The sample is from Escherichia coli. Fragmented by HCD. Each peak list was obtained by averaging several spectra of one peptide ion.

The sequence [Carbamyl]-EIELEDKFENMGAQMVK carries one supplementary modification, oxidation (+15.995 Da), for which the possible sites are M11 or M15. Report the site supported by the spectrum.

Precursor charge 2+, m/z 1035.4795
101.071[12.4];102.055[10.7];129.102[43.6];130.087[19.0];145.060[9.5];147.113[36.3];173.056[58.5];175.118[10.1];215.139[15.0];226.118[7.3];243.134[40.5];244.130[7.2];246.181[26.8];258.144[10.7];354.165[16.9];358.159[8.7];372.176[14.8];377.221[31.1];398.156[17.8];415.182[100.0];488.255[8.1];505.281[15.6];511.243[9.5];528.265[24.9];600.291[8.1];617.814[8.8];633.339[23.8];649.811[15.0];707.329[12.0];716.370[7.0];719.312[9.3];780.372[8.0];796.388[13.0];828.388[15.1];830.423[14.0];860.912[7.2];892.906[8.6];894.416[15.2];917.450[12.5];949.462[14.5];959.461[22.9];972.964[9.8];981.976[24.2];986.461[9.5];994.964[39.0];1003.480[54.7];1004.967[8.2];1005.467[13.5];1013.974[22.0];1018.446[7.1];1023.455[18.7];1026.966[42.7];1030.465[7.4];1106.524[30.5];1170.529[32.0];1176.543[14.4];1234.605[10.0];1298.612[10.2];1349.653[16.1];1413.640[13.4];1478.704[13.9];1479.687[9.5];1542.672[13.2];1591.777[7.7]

ion(s): y3 at 377.221, y4 at 505.281 and y6 at 633.339 | fits: M11 | does not fit: M15. Answer: M11 ([Carbamyl]-EIELEDKFENM[Oxidation]GAQMVK).

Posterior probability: 99%
Peaks accounted for:
ion	m/z
b3	415.18
b1	173.06
prec-CH4SO^2+	1003.48
y1-H2O	129.10
prec-NH3^2+	1026.97
int. IE	243.13
y1	147.11
y10	1170.53
y3	377.22
y10-CH4SO	1106.52
y2	246.18
b4	528.27
y6	633.34
y9-CH4SO	959.46
y1-NH3	130.09
y9	1023.46
int. ELE-H2O	354.17
y12-CH4SO	1349.65
y4	505.28
y8	894.42
y14^2+	828.39
y11^2+	649.81
int. IE-CO	215.14
int. ELE	372.18
y16^2+	949.46
b9	1176.54
y8-CH4SO	830.42
y13-CH4SO	1478.70
y12	1413.64
y13	1542.67
y14-CH4SO^2+	796.39
y16-CH4SO^2+	917.45
imm(Q)	101.07
y12^2+	707.33
imm(E)	102.06
a2	258.14
y11	1298.61
y13-CH4SO M+1	1479.69
a1	145.06
b11^2+	719.31
y11-CH4SO^2+	617.81
int. LED	358.16
y15^2+	892.91
y4-NH3	488.26
y7	780.37
y14-CH4SO	1591.78
b8-NH3	1030.47
int. DK	244.13
y15-CH4SO^2+	860.91
y7-CH4SO	716.37